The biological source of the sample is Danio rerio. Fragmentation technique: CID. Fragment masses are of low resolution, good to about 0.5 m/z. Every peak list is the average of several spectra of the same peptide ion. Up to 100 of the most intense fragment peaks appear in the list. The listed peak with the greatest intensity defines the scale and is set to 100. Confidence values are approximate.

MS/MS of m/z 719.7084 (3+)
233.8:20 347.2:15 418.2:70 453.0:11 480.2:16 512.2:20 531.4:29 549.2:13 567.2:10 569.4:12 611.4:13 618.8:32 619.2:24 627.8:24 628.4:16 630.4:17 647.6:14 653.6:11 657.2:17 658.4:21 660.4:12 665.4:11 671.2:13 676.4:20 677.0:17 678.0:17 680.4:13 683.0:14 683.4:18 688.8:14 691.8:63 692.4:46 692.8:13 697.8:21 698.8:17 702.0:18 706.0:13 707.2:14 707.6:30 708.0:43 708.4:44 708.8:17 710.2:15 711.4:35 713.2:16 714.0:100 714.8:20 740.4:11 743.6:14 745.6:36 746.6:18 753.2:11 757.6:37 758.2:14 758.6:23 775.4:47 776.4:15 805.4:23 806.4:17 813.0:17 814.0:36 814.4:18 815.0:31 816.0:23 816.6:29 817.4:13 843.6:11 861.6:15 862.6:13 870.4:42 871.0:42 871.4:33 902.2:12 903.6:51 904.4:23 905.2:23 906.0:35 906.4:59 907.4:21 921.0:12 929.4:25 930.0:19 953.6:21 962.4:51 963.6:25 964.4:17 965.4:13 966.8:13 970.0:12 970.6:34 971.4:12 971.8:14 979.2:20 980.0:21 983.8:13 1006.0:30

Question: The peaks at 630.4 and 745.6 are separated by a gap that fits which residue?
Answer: The gap is 115.2, which matches aspartate (D), residue mass 115.0.

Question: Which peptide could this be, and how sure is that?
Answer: TVVTQFVSSM(ox)SASADVLALSK
Match confidence: very high, 99%

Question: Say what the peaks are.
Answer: [(347.2, "y3"), (418.2, "y4"), (531.4, "y5 or y11++"), (630.4, "y6"), (658.4, "b6-H2O"), (676.4, "b6"), (691.8, "y14++"), (714.0, "precursor-H2O+++"), (745.6, "y7"), (746.6, "y7 M+1"), (775.4, "b7"), (776.4, "b7 M+1"), (814.0, "b16++"), (816.6, "y8"), (817.4, "y8 M+1"), (870.4, "b17++"), (903.6, "y9"), (904.4, "y9 M+1"), (906.4, "b18++"), (962.4, "b19++"), (979.2, "y19++")]

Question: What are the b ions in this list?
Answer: b6, b7, b16, b17, b18 and b19.

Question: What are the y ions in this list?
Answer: y3, y4, y6, y7, y8, y9, y14 and y19.

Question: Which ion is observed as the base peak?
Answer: That's precursor-H2O+++ at m/z 714.0, in other words the whole peptide after loss of water.